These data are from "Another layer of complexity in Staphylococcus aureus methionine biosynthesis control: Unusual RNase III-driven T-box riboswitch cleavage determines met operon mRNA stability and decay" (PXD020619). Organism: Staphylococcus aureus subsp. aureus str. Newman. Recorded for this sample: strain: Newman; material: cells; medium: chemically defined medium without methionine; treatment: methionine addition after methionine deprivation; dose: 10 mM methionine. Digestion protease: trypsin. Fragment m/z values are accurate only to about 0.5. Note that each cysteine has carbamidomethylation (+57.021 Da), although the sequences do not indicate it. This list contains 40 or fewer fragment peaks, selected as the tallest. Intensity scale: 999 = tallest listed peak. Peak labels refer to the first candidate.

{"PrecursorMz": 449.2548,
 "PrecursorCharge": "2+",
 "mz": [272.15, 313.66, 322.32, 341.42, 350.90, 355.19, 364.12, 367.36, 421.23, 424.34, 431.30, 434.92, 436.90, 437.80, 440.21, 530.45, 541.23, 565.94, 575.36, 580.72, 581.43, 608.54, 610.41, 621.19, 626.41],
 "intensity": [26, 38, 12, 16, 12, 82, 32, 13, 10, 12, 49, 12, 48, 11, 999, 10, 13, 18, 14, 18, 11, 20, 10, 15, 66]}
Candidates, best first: unidentified
Measured neutral mass: 896.495 Da